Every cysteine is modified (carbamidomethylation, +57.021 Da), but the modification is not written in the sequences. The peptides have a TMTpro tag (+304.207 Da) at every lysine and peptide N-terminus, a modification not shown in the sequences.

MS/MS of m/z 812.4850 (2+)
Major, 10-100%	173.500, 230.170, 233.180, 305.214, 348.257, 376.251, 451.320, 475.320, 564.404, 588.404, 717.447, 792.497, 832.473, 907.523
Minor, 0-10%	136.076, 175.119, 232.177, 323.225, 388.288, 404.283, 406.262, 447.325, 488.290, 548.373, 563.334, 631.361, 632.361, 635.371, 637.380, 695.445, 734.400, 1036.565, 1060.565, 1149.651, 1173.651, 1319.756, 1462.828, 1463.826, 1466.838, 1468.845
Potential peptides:
#1 AVLEDPMLK (confidence 0.99)
Mods: only the fixed ones; Elemental formula: C61[13C]14H128N12[15N]4O20S; Calculated mass: 1622.9563 Da; Bonds covered: 8 of 8; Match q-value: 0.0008; Taxon: Rattus norvegicus; Observed mass: 1622.955 Da
Annotation: whole tag at 305.214, a1 at 348.257, b1 at 376.251, a2 at 447.325, y1 at 451.320, b2 at 475.320, y2 at 564.404, b3 at 588.404, y3 at 695.445, b4 at 717.447, y4 at 792.497, b5 at 832.473, y5 at 907.523, y6 at 1036.565, b7 at 1060.565, y7 at 1149.651, b8 at 1173.651

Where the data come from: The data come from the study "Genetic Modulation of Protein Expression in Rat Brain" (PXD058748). Sample origin: Rattus norvegicus. Experimental condition: material: whole brain. The protein sample was treated with trypsin for digestion. Recorded with HCD fragmentation (instrument: Orbitrap Fusion).